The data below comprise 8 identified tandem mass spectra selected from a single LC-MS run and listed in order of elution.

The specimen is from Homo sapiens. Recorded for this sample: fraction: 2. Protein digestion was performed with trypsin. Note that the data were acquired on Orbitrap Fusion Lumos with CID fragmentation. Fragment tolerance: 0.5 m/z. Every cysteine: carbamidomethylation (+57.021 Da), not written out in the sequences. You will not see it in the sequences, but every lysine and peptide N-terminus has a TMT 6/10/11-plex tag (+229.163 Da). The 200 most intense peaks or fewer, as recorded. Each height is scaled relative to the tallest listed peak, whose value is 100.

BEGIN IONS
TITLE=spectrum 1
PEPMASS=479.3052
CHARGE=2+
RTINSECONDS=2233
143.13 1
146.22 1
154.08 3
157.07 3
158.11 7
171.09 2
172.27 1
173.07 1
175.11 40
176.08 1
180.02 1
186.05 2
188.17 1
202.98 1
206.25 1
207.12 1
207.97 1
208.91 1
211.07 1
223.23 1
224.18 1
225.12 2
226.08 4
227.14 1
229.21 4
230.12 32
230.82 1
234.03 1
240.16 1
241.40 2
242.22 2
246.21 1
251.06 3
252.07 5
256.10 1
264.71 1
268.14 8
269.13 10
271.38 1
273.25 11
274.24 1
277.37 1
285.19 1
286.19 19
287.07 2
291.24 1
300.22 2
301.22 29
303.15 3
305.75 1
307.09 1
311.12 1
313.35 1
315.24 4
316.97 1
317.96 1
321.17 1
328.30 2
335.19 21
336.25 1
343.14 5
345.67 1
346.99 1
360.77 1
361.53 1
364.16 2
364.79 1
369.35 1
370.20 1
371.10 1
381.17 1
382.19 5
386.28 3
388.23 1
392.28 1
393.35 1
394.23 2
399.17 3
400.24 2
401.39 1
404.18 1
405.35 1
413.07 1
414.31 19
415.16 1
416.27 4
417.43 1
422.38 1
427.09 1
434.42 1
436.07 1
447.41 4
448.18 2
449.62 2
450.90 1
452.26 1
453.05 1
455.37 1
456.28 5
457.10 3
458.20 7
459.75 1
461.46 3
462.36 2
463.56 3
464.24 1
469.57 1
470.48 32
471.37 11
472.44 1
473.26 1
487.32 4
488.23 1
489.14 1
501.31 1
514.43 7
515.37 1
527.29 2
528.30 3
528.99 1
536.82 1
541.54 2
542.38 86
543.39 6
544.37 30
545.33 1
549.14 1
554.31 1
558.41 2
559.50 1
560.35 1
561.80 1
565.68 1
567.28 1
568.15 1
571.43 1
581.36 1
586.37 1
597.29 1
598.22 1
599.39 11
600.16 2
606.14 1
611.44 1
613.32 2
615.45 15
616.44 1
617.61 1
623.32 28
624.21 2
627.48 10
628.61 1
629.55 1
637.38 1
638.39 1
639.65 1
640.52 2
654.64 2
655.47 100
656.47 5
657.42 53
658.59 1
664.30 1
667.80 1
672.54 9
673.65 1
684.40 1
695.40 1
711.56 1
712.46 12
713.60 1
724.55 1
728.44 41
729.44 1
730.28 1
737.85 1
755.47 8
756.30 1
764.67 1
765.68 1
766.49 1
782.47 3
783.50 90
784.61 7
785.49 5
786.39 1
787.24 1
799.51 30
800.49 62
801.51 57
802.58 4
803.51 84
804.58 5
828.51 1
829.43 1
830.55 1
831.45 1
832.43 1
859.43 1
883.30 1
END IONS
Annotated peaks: 157.07 is y1-H2O+, 158.11 is y1-NH3+, 175.11 is y1+, 273.25 is a1+, 286.19 is y2-NH3+, 301.22 is b1+, 303.15 is y2+, 386.28 is a2+, 399.17 is y3-NH3+, 414.31 is b2+, 415.16 is b2+ iso1, 416.27 is y3+, 417.43 is y3+ iso1, 470.48 is parent-H2O++, 471.37 is b3+, 472.44 is b3+ iso1, 487.32 is y4+, 488.23 is y4+ iso1, 527.29 is y5-NH3+, 542.38 is b4+, 543.39 is b4+ iso1, 544.37 is y5+, 545.33 is y5+ iso1, 627.48 is a5+, 655.47 is b5+, 656.47 is b5+ iso1, 657.42 is y6+, 658.59 is y6+ iso1, 755.47 is a6+, 783.50 is b6+, 784.61 is b6+ iso1
Match: ALGAIQR [firm, 99%]

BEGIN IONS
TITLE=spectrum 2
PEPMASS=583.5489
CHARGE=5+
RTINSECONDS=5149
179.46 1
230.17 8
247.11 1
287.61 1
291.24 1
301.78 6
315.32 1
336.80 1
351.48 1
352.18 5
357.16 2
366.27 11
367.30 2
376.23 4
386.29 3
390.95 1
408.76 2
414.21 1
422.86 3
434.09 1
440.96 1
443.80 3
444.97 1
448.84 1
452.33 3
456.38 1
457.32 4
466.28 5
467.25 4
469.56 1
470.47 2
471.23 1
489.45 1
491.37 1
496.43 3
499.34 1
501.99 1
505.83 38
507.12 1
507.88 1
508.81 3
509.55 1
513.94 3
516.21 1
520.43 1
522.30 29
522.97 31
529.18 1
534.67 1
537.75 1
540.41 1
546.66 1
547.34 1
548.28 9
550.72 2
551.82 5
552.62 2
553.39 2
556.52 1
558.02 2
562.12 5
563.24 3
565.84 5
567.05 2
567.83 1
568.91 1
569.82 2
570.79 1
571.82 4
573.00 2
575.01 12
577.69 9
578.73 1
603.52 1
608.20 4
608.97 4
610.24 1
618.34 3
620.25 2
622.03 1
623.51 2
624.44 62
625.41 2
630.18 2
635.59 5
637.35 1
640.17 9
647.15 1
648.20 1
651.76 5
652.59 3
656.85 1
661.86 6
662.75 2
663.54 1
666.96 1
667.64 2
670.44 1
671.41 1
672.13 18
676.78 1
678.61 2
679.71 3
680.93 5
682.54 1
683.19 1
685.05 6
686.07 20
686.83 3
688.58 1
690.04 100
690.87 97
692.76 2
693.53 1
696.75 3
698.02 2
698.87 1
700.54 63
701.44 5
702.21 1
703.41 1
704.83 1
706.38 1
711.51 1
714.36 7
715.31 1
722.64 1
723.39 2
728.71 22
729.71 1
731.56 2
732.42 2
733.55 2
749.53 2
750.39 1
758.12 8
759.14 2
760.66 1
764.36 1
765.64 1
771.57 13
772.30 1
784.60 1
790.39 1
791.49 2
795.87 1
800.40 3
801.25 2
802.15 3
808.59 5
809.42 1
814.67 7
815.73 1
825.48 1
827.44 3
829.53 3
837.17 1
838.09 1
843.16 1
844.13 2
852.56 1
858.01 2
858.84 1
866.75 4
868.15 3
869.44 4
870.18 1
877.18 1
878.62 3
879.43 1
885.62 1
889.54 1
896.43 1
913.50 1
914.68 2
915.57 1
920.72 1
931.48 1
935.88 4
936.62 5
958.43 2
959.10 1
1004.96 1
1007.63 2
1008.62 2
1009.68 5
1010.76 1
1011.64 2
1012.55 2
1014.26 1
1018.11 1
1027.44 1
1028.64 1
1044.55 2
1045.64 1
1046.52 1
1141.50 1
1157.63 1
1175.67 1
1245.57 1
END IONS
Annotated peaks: 366.27 is b4++, 376.23 is y1+, 386.29 is b1+, 505.83 is b9+++, 522.30 is y4++, 522.97 is b7++, 624.44 is y10+++ or b13+++, 700.54 is y8++, 714.36 is b4-NH3+, 715.31 is b4-NH3+ iso1, 728.71 is y13+++, 758.12 is b9++, 771.57 is y14+++, 827.44 is b5-NH3+, 878.62 is b12++, 1044.55 is b7+, 1045.64 is b7+ iso1
Match: RSEELSLLKPSGDYFKK [firm, 99%]

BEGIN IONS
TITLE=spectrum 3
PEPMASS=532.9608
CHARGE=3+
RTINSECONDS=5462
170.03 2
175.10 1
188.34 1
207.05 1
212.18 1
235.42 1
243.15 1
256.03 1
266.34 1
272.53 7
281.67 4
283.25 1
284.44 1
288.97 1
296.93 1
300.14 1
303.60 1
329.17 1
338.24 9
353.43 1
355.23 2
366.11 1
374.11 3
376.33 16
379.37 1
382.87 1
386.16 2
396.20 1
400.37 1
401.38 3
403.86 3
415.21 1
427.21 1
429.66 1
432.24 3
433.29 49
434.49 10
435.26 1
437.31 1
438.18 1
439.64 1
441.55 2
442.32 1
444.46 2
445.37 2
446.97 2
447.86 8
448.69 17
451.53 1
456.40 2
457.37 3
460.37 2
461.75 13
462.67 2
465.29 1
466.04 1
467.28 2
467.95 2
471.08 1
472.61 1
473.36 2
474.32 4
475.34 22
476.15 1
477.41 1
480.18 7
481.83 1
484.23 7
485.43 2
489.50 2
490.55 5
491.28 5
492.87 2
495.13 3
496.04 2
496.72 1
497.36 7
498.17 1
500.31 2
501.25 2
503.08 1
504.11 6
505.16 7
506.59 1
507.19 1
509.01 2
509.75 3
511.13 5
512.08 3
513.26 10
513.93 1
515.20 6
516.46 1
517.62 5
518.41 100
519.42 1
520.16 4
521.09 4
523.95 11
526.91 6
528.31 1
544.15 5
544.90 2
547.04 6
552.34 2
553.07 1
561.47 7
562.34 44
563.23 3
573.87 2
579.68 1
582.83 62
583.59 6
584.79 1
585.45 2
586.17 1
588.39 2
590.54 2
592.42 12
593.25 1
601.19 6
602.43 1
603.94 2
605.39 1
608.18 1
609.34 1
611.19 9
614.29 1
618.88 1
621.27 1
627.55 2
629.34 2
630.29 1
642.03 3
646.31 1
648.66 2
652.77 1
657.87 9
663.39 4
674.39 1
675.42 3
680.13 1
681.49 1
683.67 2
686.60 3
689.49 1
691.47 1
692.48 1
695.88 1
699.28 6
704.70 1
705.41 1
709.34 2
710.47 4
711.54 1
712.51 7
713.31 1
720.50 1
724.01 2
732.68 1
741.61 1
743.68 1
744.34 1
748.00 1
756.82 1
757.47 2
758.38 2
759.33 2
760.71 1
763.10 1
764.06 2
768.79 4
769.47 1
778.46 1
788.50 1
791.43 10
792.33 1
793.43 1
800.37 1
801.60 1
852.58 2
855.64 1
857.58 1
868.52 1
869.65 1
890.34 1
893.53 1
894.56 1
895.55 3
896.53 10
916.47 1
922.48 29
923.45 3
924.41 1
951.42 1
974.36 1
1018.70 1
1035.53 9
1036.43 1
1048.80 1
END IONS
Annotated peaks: 338.24 is y4++, 376.33 is y1+, 403.86 is y5++, 433.29 is y2+, 461.75 is b6++, 518.41 is b7++, 562.34 is y3+, 563.23 is y3+ iso1, 582.83 is b8++, 611.19 is b9++ or y9++, 675.42 is y4+, 791.43 is b5+, 792.33 is b5+ iso1, 922.48 is b6+, 923.45 is b6+ iso1, 1035.53 is b7+, 1036.43 is b7+ iso1
Match: FIDGEMIEGK [firm, 99%]

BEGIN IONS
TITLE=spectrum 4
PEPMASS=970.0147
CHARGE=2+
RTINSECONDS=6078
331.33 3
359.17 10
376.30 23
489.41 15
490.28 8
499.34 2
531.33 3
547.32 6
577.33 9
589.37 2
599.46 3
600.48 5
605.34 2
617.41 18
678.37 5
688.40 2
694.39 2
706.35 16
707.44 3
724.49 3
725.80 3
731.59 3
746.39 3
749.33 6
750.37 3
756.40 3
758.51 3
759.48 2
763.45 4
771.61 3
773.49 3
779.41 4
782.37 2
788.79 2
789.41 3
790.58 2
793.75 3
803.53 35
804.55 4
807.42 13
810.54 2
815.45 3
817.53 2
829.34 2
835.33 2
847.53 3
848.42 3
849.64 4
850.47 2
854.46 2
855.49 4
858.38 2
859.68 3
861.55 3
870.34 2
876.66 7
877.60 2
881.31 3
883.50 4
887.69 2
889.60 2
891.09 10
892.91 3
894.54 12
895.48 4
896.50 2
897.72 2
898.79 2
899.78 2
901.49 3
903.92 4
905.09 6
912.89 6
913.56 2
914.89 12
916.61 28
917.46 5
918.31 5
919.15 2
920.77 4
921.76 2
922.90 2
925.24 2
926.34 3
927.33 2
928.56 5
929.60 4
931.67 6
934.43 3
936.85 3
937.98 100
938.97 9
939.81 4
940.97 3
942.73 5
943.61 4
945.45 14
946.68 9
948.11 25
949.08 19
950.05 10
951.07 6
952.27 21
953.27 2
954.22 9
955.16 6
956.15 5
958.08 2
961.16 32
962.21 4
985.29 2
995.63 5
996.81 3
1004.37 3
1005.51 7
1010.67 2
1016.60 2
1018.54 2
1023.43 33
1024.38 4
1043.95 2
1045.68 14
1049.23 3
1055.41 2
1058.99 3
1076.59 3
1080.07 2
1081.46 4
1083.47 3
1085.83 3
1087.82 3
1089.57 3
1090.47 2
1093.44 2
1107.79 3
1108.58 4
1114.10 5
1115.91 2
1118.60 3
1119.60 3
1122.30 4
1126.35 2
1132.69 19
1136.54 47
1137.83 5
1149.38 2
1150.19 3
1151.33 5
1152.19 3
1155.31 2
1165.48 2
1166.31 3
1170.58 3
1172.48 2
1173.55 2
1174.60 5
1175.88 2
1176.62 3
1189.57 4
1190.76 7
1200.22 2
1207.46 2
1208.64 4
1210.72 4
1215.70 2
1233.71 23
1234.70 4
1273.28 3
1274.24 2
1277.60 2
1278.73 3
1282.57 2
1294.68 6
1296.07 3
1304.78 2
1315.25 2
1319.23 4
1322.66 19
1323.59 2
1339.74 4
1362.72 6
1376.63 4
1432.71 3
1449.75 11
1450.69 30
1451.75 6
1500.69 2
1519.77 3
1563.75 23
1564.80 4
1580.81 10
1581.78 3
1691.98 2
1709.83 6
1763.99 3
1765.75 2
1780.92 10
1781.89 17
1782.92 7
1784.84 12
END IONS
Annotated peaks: 331.33 is a1+, 359.17 is b1+, 376.30 is y1+, 489.41 is y2+, 490.28 is b2+, 577.33 is b3+, 599.46 is y3-H2O+, 617.41 is y3+, 678.37 is a4+, 688.40 is b4-H2O+, 706.35 is b4+, 707.44 is b4+ iso1, 779.41 is a5+, 789.41 is b5-H2O+, 803.53 is y4+, 804.55 is y4+ iso1, 807.42 is b5+, 894.54 is b6+, 895.48 is b6+ iso1, 916.61 is y5+, 917.46 is y5+ iso1, 961.16 is parent-H2O++, 1005.51 is b7-H2O+, 1023.43 is b7+, 1024.38 is b7+ iso1, 1045.68 is y6+, 1118.60 is b8-H2O+, 1132.69 is y7+, 1136.54 is b8+, 1215.70 is y8-H2O+, 1233.71 is y8+, 1234.70 is y8+ iso1, 1322.66 is b9+, 1323.59 is b9+ iso1, 1449.75 is y10+, 1450.69 is b10+, 1451.75 is b10+ iso1, 1563.75 is b11+, 1564.80 is b11+ iso1, 1580.81 is y11+, 1581.78 is y11+ iso1
Match: EMSETSELWQIK [firm, 99%]

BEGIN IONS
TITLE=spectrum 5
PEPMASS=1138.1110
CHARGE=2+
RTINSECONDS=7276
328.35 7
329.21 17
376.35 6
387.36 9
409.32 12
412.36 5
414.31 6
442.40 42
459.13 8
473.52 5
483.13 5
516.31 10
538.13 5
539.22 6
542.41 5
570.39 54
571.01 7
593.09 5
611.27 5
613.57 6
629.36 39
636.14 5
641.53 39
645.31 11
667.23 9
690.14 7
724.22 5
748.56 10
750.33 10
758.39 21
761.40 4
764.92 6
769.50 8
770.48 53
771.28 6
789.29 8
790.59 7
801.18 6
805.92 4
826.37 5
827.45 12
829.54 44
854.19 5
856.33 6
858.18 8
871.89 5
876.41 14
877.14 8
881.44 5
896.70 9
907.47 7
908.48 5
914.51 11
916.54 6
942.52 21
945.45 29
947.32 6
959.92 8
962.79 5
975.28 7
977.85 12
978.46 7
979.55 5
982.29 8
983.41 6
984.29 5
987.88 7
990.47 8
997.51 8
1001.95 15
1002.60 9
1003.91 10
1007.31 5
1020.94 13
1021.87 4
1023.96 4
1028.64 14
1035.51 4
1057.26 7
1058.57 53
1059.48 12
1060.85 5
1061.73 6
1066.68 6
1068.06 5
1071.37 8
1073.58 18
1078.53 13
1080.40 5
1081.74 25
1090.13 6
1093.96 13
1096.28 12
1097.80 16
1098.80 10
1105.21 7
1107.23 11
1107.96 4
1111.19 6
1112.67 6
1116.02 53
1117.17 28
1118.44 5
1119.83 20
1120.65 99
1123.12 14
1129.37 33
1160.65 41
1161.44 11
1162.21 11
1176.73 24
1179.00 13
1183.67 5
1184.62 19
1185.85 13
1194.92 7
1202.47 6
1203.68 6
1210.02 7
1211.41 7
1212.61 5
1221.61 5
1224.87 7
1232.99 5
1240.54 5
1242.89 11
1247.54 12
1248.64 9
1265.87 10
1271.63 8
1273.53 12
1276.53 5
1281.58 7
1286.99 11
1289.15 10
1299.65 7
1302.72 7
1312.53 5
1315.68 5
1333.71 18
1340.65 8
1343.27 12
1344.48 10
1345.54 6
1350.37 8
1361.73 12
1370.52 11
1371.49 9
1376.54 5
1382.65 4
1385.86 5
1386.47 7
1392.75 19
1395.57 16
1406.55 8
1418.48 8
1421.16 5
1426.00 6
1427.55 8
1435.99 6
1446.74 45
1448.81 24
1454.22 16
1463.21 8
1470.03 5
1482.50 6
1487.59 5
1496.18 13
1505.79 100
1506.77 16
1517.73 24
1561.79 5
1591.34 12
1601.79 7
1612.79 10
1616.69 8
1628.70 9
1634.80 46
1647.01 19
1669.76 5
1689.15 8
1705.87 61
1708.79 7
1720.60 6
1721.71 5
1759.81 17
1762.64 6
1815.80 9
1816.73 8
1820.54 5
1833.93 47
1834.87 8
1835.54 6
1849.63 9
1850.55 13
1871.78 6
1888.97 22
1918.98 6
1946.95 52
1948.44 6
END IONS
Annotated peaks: 329.21 is b1+, 387.36 is y3+, 414.31 is a2+, 442.40 is b2+, 516.31 is y4+, 542.41 is a3+, 570.39 is b3+, 629.36 is y5+, 641.53 is b4+, 758.39 is y6+, 770.48 is b5+, 771.28 is b5+ iso1, 827.45 is b6+, 829.54 is y7+, 914.51 is b7+, 942.52 is y8+, 1028.64 is b8+, 1073.58 is y9+, 1129.37 is parent-H2O++, 1160.65 is y10+, 1184.62 is b10-H2O+, 1247.54 is y11+, 1248.64 is y11+ iso1, 1315.68 is b11-H2O+, 1333.71 is b11+, 1361.73 is y12+, 1446.74 is b12+, 1448.81 is y13+, 1505.79 is y14+, 1506.77 is y14+ iso1, 1517.73 is b13+, 1634.80 is y15+, 1705.87 is y16+, 1759.81 is b15+, 1833.93 is y17+, 1834.87 is y17+ iso1, 1888.97 is b16+, 1946.95 is y18+
Match: VIQAEGSNSSMLAEIEVLR [firm, 99%]

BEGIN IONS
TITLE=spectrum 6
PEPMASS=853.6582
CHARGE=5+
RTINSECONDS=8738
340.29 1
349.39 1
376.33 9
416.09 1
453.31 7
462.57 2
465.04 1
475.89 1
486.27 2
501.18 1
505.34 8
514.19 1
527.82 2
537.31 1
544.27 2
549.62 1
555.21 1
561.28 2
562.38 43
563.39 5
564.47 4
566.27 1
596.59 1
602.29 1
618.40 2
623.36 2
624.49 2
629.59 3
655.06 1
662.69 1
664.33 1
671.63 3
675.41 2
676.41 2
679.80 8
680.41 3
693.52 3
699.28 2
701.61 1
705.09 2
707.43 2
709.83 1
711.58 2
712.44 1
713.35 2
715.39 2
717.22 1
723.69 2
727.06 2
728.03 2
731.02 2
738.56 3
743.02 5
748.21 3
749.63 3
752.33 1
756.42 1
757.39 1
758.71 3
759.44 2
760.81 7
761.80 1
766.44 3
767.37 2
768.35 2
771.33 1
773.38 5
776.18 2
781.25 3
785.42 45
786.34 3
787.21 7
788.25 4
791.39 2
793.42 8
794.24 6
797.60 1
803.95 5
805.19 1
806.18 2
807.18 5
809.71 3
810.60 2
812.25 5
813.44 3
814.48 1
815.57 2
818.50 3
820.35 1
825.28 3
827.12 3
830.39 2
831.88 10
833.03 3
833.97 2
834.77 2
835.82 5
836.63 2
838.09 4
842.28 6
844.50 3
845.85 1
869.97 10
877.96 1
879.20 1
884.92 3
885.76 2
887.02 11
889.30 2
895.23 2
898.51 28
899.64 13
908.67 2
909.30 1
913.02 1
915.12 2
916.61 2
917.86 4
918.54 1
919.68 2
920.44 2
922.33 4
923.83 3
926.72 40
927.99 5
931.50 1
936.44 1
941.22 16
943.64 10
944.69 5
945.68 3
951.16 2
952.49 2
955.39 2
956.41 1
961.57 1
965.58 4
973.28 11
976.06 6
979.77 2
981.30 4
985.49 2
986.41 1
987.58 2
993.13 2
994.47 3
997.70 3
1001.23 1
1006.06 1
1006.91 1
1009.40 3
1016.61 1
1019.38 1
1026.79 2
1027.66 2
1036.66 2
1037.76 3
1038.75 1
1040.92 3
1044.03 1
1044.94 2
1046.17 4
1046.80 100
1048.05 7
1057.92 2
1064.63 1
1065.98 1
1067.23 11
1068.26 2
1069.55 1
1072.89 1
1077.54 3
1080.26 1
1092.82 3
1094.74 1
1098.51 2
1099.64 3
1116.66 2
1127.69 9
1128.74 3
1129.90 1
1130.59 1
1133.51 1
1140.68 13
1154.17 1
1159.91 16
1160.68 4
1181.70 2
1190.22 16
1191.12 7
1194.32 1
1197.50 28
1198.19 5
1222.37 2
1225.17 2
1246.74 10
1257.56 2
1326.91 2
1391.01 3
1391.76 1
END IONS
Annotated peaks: 376.33 is y1+, 505.34 is y2+, 562.38 is y3+, 563.39 is y3+ iso1, 675.41 is y4+, 679.80 is b10++, 785.42 is b5-NH3+, 786.34 is b5-NH3+ iso1, 887.02 is y11++, 898.51 is b6-NH3+, 899.64 is b6-NH3+ iso1, 1046.80 is b23+++, 1067.23 is b17++, 1116.66 is b8+, 1127.69 is y8+, 1128.74 is y8+ iso1, 1140.68 is b18++, 1159.91 is b26+++, 1190.22 is b19++, 1197.50 is b27+++, 1246.74 is b20++
Match: RTEEGISNEISQLESDDFVICQKPLELLGEK [firm, 99%]

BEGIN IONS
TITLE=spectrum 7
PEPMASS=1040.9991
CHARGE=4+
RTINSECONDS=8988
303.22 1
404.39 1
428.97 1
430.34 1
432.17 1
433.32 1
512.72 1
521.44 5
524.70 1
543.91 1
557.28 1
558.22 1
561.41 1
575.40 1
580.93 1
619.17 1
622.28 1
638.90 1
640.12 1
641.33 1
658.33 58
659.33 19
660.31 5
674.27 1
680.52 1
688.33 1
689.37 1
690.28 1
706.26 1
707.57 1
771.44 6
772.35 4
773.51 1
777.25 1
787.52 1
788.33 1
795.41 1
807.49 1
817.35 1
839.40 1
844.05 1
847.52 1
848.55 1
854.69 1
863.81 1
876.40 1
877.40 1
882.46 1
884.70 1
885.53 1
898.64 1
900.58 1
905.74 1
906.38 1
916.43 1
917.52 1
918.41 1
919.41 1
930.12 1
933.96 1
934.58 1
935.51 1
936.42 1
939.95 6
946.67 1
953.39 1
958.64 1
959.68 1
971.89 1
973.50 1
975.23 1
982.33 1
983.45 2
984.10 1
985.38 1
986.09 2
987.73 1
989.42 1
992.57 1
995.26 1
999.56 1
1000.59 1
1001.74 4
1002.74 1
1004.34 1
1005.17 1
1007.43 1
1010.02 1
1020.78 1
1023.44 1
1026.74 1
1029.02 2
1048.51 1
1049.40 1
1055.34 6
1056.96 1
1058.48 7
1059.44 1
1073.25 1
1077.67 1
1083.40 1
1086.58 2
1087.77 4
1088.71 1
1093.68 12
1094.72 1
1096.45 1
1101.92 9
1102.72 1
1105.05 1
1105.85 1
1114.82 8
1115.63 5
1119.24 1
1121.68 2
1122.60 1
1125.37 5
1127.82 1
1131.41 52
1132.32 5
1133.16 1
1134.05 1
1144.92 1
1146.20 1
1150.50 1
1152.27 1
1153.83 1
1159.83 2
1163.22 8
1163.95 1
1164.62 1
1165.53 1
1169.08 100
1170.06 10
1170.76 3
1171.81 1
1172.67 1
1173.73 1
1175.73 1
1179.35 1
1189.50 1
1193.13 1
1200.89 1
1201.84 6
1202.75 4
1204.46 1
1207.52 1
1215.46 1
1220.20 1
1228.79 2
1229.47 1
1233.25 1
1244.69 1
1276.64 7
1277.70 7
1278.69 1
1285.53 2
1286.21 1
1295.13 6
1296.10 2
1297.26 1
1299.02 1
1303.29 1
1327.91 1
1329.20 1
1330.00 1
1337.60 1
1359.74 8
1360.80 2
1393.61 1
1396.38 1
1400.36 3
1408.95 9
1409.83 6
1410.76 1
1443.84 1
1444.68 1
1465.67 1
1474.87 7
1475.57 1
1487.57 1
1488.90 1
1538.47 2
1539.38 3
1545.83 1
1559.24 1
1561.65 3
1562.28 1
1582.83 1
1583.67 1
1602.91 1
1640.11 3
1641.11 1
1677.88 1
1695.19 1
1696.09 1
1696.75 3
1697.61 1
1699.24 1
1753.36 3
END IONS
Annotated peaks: 658.33 is y5+, 659.33 is y5+ iso1, 771.44 is y6+, 772.35 is y6+ iso1, 1101.92 is b20++, 1131.41 is y19-H2O++ or y19-NH3++, 1201.84 is b22++, 1276.64 is b9+, 1277.70 is b9+ iso1, 1408.95 is b25++, 1538.47 is b27++
Match: AFEETQIDIPGGGSHGGSTMSLWEVMQSDLIPEEQR [good, 90%]

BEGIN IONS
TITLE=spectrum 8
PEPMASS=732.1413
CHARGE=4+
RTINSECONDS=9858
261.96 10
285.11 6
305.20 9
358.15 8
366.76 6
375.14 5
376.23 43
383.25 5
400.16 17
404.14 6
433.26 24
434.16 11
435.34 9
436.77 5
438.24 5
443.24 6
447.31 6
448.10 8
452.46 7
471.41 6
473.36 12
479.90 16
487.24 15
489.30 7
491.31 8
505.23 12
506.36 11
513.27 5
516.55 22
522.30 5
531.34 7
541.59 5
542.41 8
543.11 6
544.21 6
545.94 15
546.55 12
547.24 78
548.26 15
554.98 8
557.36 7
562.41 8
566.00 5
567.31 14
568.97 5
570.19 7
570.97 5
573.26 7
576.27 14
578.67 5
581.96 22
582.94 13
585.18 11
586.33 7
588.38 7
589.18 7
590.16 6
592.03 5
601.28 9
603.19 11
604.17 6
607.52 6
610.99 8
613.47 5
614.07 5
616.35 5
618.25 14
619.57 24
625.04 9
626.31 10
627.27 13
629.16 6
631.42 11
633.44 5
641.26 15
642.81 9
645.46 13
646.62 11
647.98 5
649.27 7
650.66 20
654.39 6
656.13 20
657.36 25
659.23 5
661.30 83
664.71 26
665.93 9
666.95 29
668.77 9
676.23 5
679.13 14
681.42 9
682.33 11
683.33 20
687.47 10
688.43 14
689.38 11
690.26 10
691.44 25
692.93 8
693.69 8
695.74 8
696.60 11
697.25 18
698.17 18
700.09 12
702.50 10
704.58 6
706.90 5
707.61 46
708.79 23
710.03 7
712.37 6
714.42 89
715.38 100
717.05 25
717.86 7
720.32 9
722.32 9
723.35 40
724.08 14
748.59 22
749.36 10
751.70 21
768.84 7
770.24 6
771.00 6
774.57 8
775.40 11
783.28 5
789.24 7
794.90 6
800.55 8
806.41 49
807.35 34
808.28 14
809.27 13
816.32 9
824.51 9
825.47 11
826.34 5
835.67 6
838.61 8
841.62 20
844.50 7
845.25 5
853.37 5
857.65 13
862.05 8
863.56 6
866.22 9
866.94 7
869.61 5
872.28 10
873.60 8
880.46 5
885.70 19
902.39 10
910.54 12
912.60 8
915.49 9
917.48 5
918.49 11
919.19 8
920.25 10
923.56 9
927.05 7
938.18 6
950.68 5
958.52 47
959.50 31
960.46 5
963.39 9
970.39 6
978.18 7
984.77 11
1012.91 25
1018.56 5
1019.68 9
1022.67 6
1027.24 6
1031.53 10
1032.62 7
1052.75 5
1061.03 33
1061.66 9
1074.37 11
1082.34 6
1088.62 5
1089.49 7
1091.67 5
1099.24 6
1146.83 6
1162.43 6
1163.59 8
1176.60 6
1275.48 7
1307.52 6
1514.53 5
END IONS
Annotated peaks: 547.24 is b3+, 649.27 is y5+, 748.59 is y6+ or b12-H2O++, 806.41 is b5+, 919.19 is b15++, 958.52 is y8+, 959.50 is y8+ iso1, 984.77 is b16++, 1061.03 is y19++
Match: ESTCVPPNNVSVPLLMPLVTLMER [good, 90%]